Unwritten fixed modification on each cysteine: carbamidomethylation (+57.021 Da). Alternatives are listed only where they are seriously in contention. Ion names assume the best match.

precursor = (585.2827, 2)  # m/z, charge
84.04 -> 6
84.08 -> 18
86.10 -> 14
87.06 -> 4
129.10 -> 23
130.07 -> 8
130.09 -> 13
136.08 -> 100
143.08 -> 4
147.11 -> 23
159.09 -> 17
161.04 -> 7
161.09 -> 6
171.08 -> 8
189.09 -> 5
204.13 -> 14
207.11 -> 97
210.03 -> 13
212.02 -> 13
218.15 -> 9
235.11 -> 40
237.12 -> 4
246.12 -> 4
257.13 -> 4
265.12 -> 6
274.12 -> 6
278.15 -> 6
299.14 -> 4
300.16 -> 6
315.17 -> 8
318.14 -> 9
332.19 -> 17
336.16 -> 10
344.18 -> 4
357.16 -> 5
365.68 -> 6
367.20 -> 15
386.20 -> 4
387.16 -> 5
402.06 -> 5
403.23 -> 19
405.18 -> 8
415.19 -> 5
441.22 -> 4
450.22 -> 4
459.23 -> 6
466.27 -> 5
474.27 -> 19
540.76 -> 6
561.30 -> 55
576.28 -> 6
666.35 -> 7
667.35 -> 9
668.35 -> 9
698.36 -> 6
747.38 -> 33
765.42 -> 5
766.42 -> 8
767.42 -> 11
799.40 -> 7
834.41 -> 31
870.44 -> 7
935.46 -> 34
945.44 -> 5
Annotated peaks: 147.11: y1 +K | 218.15: y2 +A | 332.19: y3 +N | 403.23: y4 +A | 474.27: y5 +A | 561.30: y6 +S | 747.38: y7 +W | 834.41: y8 +S | 935.46: y9 +T | 235.11: b2 +AY | 336.16: b3 +T | 129.10: y1-H2O | 130.09: y1-NH3 | 315.17: y3-NH3 | 386.20: y4-NH3 | 365.68: y7-NH3 2+ | 459.23: y9-H2O 2+ | 540.76: y10-H2O 2+ | 318.14: b3-H2O | 405.18: b4-H2O | 207.11: a2 | 576.28: prec-H2O 2+ | 143.08: int AA | 161.09: int TS-CO | 171.08: int TS-H2O | 189.09: int TS | 237.12: int YT-CO | 246.12: int SW-CO | 257.13: int AAN | 265.12: int YT | 274.12: int SW | 84.08: imm K-NH3 | 87.06: imm N | 136.08: imm Y | 159.09: imm W
Top candidate: AYTSWSAANAK
Confidence: high
Modified residues: none | Calculated mass: 1168.5513 Da | Mass error: -0.4 ppm | Bond coverage: 9 of 10 | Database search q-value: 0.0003 | Protein match: Uncharacterized protein (PBR_0402, D8DUC9) | Neutral mass: 1168.551 Da | Order not fixed by the main ion series: A1-Y2

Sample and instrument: The specimen is from Segatella baroniae B14. Protein extraction, SDS-PAGE, in-gel tryptic digest, STAGE tips; nano-LC (C18, 110 min gradient) on Q Exactive HF-X, label-free quantification with MaxQuant. Peptides were produced with trypsin as the protease. The method of fragmentation was HCD.